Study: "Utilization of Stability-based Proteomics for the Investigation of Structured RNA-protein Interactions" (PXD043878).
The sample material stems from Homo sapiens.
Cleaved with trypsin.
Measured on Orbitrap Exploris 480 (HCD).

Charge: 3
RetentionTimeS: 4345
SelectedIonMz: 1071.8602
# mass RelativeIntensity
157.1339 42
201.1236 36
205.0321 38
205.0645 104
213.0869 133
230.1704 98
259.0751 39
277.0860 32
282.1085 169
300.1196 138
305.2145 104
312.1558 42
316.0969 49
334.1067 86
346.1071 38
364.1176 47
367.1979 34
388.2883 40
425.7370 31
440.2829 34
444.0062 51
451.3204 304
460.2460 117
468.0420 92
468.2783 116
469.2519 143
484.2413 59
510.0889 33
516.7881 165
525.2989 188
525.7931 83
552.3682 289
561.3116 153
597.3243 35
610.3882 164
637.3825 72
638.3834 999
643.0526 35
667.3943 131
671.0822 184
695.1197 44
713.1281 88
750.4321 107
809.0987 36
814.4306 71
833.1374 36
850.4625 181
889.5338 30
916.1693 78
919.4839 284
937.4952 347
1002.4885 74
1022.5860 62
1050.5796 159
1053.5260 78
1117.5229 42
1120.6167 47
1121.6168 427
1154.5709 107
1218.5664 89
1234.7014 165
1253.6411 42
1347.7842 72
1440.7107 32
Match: [TMTpro]-YGLPDSLAILSEM[Oxidation]GEVTDGMM[Oxidation]DTK[TMTpro] (prob. 0.95)
Mods: a TMTpro tag on the N-terminus, oxidation on M13, oxidation on M21 and a TMTpro tag on K24
Formula: C125[13C]14H227N27[15N]4O48S3
Calculated mass: 3212.5788 Da
Precursor mass error: -6.2 ppm
Matched intensity: 75%
Bond coverage: 16 of 23
Protein's organism: Homo sapiens
Measured neutral mass: 3212.559 Da
Residues whose order the peaks leave open: P4-D5, S11-V16, G19-M20
Explained peaks: y1 451.3204 | y2 552.3682 | y3 667.3943 | y4 814.4306 | y6 1002.4885 | y7 1117.5229 | y8 1218.5664 | b1 468.2783 | b2 525.2989 | b3 638.3834 | b5 850.4625 | b6 937.4952 | b7 1050.5796 | b8 1121.6168 | b9 1234.7014 | b10 1347.7842 | y4-CH4SO 750.4321 | y7-CH4SO 1053.5260 | y8-CH4SO 1154.5709 | y9-CH4SO 1253.6411 | b6-H2O 919.4839 | a1 440.2829 | a3 610.3882 | a7 1022.5860 | SL internal 201.1236 | M[Oxidation]G internal 205.0645 | PD internal 213.0869 | EM[Oxidation]-H2O internal 259.0751 | EM[Oxidation] internal 277.0860 | PDS-H2O internal 282.1085 | PDS internal 300.1196 | EM[Oxidation]G-H2O internal 316.0969 | EM[Oxidation]G internal 334.1067 | SEM[Oxidation]-H2O internal 346.1071 | SEM[Oxidation] internal 364.1176 | PDSLA internal 484.2413 | PDSLAI internal 597.3243 | intact tag 305.2145